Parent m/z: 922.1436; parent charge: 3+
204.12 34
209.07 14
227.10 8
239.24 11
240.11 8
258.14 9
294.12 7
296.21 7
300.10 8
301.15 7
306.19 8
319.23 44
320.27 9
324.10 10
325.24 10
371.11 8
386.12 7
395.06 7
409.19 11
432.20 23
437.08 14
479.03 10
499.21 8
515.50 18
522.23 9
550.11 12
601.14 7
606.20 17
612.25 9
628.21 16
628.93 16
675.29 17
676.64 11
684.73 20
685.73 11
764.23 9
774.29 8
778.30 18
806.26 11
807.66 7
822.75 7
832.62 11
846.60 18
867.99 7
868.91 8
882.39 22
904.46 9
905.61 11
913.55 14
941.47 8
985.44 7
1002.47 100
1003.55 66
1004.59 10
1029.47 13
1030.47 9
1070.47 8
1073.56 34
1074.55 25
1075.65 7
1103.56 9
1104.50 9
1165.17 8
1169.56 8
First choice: MPAHLLDHNPELWHAPVGAYLVQR
Assignment confidence: high, 99%
Not ruled out: none in contention
PTMs: none | Theoretical neutral mass: 2763.4068 Da | Error: +0.8 ppm | Backbone bonds with an ion: 12 of 23 | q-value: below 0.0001 | From protein: Bis(5'-nucleosyl)-tetraphosphatase, symmetrical (yqeK, P54456) | Taxon: Bacillus subtilis | Neutral mass: 2763.409 Da | Order not shown by the fragments: M1-A3, L6-D7, H8-N9, P10-E11, W13-H14, G18-Y20, L21-R24
Fragment ions: y_4++ (258.14), b_3 (300.10), b_4 (437.08), b_9++ or y_4 (515.50), a_5 (522.23), b_5 (550.11), b_11++ (628.21), b_12++ (684.73), b_7 (778.30), y_7 (806.26), y_21+++ (822.75), b_14++ (846.60), y_15++ (868.91), b_15++ (882.39), y_8 (905.61), y_9 (1002.47), y_9 isotope (1003.55), b_9 (1029.47), b_9 isotope (1030.47), y_10 (1073.56), y_10 isotope (1074.55)

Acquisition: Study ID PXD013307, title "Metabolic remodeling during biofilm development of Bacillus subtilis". The sample was obtained from Bacillus subtilis subsp. subtilis NCIB 3610 = ATCC 6051 = DSM 10. Experimental condition: strain: NCIB 3610; material: pellicle biofilm cells; time: 32 h. Protease for the digest: trypsin. Fragmented using HCD. Fragment m/z values are accurate only to about 0.5.